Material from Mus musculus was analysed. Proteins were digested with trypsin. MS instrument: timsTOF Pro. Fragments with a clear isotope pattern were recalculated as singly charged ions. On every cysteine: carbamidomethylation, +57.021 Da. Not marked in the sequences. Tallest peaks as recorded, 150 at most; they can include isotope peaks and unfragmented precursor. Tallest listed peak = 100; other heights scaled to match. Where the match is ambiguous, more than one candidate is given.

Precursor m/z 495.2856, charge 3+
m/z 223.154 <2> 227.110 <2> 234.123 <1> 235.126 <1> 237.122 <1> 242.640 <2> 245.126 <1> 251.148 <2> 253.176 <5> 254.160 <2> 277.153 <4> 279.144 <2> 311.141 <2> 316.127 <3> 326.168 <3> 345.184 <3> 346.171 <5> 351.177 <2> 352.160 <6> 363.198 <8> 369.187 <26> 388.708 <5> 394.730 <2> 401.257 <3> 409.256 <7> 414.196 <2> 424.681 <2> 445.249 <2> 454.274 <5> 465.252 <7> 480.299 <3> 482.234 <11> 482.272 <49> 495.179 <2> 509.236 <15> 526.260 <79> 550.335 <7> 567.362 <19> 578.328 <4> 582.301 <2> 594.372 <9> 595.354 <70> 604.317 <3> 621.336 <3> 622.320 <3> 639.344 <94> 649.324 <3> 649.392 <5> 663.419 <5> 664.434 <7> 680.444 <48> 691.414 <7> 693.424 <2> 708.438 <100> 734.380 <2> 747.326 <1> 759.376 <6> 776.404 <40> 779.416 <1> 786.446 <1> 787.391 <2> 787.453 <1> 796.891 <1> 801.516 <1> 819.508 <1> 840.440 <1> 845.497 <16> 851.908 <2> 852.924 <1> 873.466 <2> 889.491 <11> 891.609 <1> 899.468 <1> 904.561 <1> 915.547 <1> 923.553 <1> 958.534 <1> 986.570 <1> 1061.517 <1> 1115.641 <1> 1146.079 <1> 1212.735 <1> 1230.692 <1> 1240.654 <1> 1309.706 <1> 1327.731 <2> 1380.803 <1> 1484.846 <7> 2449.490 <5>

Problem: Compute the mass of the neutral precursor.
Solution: M = (m/z − 1.00728) × 3 = 1482.835 Da.

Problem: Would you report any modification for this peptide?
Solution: The answer is no.

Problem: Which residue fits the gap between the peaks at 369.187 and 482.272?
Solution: The interval measures 113.085 and matches leucine or isoleucine (L/I), residue mass 113.084.

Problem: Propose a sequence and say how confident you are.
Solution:
#1 RPDLILHIYTSR | confident, 99%

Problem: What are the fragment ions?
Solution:
- 708.438: b(6)
- 639.344: y(5)
- 526.260: y(4)
- 595.354: b(5)
- 482.272: b(4)
- 680.444: a(6)
- 776.404: y(6)
- 369.187: b(3)
- 567.362: a(5)
- 845.497: b(7)
- 509.236: y(4)-NH3
- 889.491: y(7)
- 363.198: y(3)
- 691.414: b(6)-NH3
- 352.160: b(3)-NH3
- 759.376: y(6)-NH3
- 388.708: y(6)(2+)
- 346.171: y(3)-NH3
- 454.274: a(4)
- 578.328: b(5)-NH3
- 277.153: IY internal
- 326.168: PDL internal
- 621.336: y(5)-H2O
- 622.320: y(5)-NH3
- 345.184: y(3)-H2O
- 445.249: y(7)(2+)
- 254.160: b(2)
- 351.177: b(3)-H2O
- 251.148: LH internal
- 1327.731: y(11)
- 223.154: LH-CO internal
- 245.126: y(2)-NH3
- 1230.692: y(10)

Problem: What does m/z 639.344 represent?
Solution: The peak at m/z 639.344 is the ion y(5), which here means the last 5 residues (IYTSR), charge 1+.

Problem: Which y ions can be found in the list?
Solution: y3, y4, y5, y6, y7, y10 and y11.

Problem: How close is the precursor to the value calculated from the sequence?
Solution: Calculation gives m/z 495.2842, hence an error of +2.9 ppm.

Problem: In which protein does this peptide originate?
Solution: DNA dC->dU-editing enzyme APOBEC-3 (Apobec3, Q99J72), residues 341 to 352.